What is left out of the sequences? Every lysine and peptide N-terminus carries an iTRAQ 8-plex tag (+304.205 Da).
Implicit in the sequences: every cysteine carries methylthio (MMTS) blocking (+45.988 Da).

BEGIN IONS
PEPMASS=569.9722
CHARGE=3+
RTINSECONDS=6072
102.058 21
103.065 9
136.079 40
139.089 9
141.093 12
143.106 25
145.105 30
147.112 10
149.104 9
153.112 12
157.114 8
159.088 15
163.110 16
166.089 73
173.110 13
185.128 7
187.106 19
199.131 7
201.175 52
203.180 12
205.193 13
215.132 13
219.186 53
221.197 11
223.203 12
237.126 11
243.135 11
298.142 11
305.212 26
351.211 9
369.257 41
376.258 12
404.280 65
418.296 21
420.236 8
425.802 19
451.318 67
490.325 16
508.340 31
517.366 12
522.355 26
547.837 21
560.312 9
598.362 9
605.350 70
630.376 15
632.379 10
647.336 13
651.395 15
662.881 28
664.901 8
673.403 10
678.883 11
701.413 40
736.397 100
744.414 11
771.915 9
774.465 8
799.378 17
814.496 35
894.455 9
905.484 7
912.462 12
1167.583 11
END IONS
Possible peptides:
#1 KLEDDFDAF (secure, 99%)
Formula: C64[13C]14H118N16[15N]2O24
Calculated mass: 1706.8977 Da
Mass error: -1.7 ppm
Cleavages seen: 8 of 8
Precursor neutral mass: 1706.895 Da
Cleavage: one end was not made by the enzyme
Order not shown by the fragments: none
Interpreted peaks:
736.397 → b7(2+)
166.089 → y1
605.350 → b5(2+)
369.257 → b1(2+)
305.212 → intact tag
547.837 → b4(2+)
425.802 → b2(2+)
490.325 → b3(2+)
678.883 → b6(2+)
237.126 → y2
771.915 → b8(2+)

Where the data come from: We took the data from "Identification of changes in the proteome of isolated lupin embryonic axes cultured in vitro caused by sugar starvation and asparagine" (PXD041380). The study covers Lupinus albus and Lupinus mutabilis. The study asks how sugar starvation and asparagine feeding change the proteome of lupin embryonic axes, with a focus on lipid breakdown, peroxisomes and autophagy. Embryonic axes of white lupin and Andean lupin were isolated from imbibed seeds and cultured for 96 h in the dark on Heller medium with or without 60 mM sucrose, each with or without 35 mM asparagine. Proteins were compared by multiplexed iTRAQ labelling in three independent experiments. The proteins were cleaved with trypsin. Source instrument: Q Exactive.